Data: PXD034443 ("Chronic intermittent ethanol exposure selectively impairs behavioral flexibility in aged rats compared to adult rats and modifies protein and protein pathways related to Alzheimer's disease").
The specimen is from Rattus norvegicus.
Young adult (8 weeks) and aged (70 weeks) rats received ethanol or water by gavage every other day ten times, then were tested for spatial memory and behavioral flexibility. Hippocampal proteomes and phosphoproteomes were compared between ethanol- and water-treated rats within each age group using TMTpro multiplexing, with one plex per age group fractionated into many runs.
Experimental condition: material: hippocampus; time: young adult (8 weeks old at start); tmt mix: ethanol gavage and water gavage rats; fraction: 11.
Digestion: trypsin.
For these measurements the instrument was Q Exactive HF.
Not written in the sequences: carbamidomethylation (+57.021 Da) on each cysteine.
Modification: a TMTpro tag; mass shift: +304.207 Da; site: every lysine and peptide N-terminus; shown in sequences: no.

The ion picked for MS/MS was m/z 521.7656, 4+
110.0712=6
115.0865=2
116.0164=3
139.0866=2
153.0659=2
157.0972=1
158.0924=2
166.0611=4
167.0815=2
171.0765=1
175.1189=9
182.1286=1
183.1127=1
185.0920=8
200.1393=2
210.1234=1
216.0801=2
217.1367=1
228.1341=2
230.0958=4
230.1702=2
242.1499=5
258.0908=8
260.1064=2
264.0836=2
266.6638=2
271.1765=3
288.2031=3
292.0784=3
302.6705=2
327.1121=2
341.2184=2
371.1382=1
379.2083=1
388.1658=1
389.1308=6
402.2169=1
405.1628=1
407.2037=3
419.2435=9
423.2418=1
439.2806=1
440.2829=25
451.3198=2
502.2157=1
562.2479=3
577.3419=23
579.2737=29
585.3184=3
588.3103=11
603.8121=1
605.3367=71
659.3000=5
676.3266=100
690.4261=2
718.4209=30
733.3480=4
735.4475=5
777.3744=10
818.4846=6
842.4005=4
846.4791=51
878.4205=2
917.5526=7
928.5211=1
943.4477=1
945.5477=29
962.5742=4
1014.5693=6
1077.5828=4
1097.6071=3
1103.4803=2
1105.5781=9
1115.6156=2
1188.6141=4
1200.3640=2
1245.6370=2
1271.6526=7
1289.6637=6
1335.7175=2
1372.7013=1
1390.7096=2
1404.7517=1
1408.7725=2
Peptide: YHIQVCTTTPCMLR
Certainty: 99%
Modified residues: only the fixed ones
Molecular formula: C83[13C]7H147N23[15N]2O25S3
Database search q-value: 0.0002
Precursor neutral mass: 2083.033 Da
Order taken from the database: Y1-H2
Explained peaks: 676.3266 is y5, 605.3367 is b2, 846.4791 is b4, 718.4209 is b3, 579.2737 is y4, 945.5477 is b5, 440.2829 is a1, 577.3419 is a2, 777.3744 is y6, 175.1189 is y1, 419.2435 is y3, 1105.5781 is b6, 258.0908 is int PC, 917.5526 is a5, 110.0712 is imm(H), 818.4846 is a4, 1289.6637 is b8-H2O, 389.1308 is int PCM, 242.1499 is int IQ, 659.3000 is y5-NH3, 1188.6141 is b7-H2O, 1077.5828 is a6, 230.0958 is int PC-CO, 288.2031 is y2, 562.2479 is y4-NH3, 292.0784 is int CM, 271.1765 is y2-NH3, 690.4261 is a3, 878.4205 is y7, 341.2184 is int IQV, 200.1393 is int QV-CO, 158.0924 is y1-NH3, 260.1064 is int VC, 228.1341 is int QV, 1390.7096 is b9-H2O, 264.0836 is int CM-CO, 502.2157 is int PCML, 402.2169 is y3-NH3, 603.8121 is b7^2, 405.1628 is int CML, 379.2083 is int HIQ, 388.1658 is int QVC, 928.5211 is b5-NH3, 210.1234 is y3^2